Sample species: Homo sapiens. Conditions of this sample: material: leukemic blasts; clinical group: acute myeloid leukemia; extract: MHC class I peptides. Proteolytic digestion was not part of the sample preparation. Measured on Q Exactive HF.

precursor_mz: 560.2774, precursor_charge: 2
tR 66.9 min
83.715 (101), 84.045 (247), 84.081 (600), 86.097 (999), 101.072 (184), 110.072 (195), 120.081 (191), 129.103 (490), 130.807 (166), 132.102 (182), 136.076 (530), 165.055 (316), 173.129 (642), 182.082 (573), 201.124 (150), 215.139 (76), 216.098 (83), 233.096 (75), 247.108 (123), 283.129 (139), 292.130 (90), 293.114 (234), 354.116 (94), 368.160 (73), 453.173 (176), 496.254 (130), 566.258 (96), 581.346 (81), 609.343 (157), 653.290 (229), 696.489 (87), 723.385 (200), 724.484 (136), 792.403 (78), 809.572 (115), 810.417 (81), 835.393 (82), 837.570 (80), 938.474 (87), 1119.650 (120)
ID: KYGFLGGSQY
Match confidence: 0.99
Mods: none
Theoretical neutral mass: 1118.5397 Da
Mass error: +0.5 ppm
Intensity explained: 53%
Bond coverage: 5 of 9
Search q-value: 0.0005
Interpreted peaks: 86.097: imm(L/I), 84.081: imm(K-NH3), 182.082: y1, 136.076: imm(Y), 84.045: imm(Q-NH3), 293.114: y2-NH3, 723.385: b7, 120.081: imm(F), 101.072: imm(Q), 609.343: b5, 496.254: b4, 292.130: y2-H2O, 938.474: b9, 581.346: a5, 810.417: b8, 792.403: b8-H2O, 368.160: YGF internal